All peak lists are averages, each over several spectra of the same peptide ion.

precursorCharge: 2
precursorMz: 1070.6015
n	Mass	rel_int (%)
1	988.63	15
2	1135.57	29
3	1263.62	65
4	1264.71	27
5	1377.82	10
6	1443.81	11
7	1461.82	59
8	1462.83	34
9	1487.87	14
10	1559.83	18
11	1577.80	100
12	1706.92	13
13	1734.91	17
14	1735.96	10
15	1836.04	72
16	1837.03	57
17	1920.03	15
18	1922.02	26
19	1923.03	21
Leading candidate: (itraq8)-TTEQLQEEVVDLK(itraq8) [high, 90%]
Theoretical neutral mass: 2139.1884 Da
Cleavages seen: 3 of 12
Source protein: Large ribosomal subunit protein uL29c (RPL29, Q9FJP3)
Location: 74-86
Organism: Arabidopsis thaliana
Ion assignments: 1263.62 y8 or b8 | 1461.82 b10 | 1462.83 b10 iso1 | 1135.57 y7 | 1559.83 b11-NH3 | 1734.91 y12 | 988.63 y6-H2O or b6-NH3 | 1487.87 y10-NH3 | 1443.81 b10-H2O | 1735.96 y12 iso1

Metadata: Species of origin: Arabidopsis thaliana. These are CID spectra. Fragment m/z values are accurate only to about 0.5.